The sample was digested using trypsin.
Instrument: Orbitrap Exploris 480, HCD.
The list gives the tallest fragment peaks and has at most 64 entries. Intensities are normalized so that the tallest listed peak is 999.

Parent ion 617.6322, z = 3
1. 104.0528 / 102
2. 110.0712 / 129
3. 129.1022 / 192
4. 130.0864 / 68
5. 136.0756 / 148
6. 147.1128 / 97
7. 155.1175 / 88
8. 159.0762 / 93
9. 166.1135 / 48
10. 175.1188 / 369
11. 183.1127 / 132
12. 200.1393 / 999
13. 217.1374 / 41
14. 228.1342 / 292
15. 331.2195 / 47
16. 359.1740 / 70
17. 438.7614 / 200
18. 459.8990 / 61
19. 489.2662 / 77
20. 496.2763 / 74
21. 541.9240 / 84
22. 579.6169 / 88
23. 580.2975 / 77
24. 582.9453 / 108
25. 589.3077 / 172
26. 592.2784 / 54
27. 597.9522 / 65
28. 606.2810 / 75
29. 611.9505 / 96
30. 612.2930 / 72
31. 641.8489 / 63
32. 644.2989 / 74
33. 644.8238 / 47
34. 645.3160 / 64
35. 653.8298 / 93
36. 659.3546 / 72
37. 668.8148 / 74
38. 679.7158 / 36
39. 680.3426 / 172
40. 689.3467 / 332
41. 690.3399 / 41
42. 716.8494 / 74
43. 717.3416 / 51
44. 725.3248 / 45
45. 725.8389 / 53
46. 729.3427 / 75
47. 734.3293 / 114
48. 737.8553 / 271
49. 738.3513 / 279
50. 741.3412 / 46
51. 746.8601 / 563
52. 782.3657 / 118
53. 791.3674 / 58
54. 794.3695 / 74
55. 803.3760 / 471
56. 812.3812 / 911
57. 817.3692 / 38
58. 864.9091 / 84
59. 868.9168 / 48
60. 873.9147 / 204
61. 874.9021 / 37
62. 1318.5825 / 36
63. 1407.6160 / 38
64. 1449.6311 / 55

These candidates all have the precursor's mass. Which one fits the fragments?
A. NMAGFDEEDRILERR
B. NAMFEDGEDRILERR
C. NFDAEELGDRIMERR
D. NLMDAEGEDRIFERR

NLMDAEGEDRIFERR, candidate D. The number of matched b and y ions is 4 for A, 4 for B, 4 for C and 13 for D.

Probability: 99%
Peak labels:
imm M 104.0528
y2++ 166.1135
y1 175.1188
a2 200.1393
b2 228.1342
y2 331.2195
b3 359.1740
y6++ 438.7614
y7++ 496.2763
y13+++ 541.9240
y14+++ 579.6169
y9-H2O++ 580.2975
y9++ 589.3077
parent-NH3+++ 611.9505
y10-H2O++ 644.8238
y10-NH3++ 645.3160
y10++ 653.8298
y11-H2O++ 680.3426
y11++ 689.3467
y12-H2O++ 737.8553
y12-NH3++ 738.3513
y12++ 746.8601
y13-H2O++ 803.3760
y13++ 812.3812
y14++ 868.9168